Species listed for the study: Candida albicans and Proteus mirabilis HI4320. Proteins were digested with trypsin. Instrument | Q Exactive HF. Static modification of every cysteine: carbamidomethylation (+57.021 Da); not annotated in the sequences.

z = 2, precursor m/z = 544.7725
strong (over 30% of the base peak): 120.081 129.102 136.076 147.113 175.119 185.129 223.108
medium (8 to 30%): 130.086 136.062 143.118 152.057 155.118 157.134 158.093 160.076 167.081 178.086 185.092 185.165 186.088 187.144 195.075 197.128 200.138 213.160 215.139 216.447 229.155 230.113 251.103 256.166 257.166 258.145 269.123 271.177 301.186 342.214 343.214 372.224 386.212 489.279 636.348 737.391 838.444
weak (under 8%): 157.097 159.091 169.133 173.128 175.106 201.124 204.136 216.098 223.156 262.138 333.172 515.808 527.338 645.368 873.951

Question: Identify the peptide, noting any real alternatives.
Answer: {"SYTTFSQVR": "confident, 99%"}

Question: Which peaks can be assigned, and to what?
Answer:
mz,ion
175.119,y1 +R
489.279,y4 +SQV
636.348,y5 +F
737.391,y6 +T
838.444,y7 +T
251.103,b2 +SY
158.093,y1-NH3
223.108,a2
120.081,Imm-F
136.076,Imm-Y

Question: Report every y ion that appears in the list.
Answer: y1, y4, y5, y6 and y7.

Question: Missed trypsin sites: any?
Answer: No, none.

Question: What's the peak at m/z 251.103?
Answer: Ion: b2. m/z: 251.103. Corresponds to the first 2 residues (SY), charge 1+.